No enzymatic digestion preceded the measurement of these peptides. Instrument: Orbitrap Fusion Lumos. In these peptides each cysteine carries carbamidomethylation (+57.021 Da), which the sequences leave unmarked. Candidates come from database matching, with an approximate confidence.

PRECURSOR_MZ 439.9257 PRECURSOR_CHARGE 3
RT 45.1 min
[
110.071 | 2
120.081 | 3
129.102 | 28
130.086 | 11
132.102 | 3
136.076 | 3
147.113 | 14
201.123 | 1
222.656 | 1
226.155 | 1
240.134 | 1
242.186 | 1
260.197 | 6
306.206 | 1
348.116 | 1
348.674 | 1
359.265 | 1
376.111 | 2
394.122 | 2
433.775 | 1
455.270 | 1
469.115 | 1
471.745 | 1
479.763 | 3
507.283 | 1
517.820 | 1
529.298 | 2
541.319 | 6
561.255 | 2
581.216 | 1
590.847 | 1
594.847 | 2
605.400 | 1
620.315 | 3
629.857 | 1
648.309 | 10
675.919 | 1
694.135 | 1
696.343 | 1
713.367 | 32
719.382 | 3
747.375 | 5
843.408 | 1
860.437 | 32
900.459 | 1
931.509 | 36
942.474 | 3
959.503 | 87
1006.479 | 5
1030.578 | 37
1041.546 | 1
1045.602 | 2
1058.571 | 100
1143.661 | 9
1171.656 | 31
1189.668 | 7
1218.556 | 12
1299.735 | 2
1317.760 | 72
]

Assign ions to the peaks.
120.08	F immonium
129.10	y1-18
130.09	y1-17
147.11	y1
242.19	y2-18
260.20	y2
348.67	b6-17^2
359.27	y3
471.75	b8-17^2
541.32	b4
605.40	y5
696.34	b6-17
713.37	b6
843.41	b7-17
860.44	b7
931.51	a8
942.47	b8-17
959.50	b8
1030.58	a9
1041.55	b9-17
1058.57	b9
1143.66	a10
1171.66	b10
1317.76	prec

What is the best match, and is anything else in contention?
RIRDGDFVVLK
Posterior probability: 99%

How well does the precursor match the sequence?
The m/z calculates to 439.9261, so the error is -0.9 ppm.

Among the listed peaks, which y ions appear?
y1, y2, y3 and y5.

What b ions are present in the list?
b4, b6, b7, b8, b9 and b10.

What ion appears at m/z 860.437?
m/z 860.437: b7, the first 7 residues (RIRDGDF), charge 1+.